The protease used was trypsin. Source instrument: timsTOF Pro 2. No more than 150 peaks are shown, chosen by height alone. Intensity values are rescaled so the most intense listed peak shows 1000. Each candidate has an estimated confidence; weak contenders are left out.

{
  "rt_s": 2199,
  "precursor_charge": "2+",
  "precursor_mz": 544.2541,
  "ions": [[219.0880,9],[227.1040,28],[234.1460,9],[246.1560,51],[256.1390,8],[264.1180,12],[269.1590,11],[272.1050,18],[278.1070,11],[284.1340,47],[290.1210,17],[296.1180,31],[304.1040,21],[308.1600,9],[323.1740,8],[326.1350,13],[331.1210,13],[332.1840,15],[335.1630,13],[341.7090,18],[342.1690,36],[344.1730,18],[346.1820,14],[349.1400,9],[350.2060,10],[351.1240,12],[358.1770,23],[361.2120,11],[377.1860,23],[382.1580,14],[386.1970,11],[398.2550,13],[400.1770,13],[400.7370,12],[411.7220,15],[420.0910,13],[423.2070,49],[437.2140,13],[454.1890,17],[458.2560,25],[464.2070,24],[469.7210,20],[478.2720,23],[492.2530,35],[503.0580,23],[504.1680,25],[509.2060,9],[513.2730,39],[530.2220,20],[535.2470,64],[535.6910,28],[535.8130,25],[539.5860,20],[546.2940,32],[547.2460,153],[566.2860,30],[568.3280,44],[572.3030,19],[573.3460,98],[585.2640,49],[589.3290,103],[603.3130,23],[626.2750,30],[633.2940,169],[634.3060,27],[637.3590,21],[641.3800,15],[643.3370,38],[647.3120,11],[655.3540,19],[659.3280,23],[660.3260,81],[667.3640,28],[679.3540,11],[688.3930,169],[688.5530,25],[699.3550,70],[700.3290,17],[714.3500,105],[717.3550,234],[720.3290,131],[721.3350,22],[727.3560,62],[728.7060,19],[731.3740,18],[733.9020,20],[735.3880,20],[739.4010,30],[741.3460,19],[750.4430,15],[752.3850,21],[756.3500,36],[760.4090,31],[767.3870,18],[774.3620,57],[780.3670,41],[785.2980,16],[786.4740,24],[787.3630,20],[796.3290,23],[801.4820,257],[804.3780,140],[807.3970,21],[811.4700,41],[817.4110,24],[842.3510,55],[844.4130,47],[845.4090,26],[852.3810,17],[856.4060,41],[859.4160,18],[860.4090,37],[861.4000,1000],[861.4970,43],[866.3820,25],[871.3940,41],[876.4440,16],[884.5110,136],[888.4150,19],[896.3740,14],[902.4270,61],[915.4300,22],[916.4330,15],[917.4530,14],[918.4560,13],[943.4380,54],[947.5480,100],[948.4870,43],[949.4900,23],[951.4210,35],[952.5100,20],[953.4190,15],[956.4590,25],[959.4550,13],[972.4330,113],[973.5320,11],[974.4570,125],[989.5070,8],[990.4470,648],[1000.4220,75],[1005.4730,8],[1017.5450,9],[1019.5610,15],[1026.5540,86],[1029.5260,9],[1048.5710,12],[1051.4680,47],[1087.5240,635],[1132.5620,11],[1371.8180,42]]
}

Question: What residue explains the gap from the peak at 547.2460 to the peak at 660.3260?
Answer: The gap amounts to 113.0800; the matching residue is leucine or isoleucine (L/I) at residue mass 113.0841.

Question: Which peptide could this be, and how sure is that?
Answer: PEGSGLGEDAR (prob. 99%)

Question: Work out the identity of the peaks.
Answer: 227.10 = b_2; 246.16 = y_2; 530.22 = y_5-17; 535.25 = p-18^2; 547.25 = y_5; 660.33 = y_6; 699.36 = y_7-18; 700.33 = y_7-17; 717.36 = y_7; 787.36 = y_8-17; 804.38 = y_8; 842.35 = b_9; 861.40 = y_9; 972.43 = y_10-18; 990.45 = y_10

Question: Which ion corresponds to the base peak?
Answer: m/z 861.4000 is identified as y_9, representing the last 9 residues (GSGLGEDAR), charge 1+.

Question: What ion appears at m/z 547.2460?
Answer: The m/z 547.2460 peak is y_5, meaning the last 5 residues (GEDAR), charge 1+.

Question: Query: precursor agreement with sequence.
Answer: The mass error is -0.5 ppm, as the calculated m/z is 544.2544.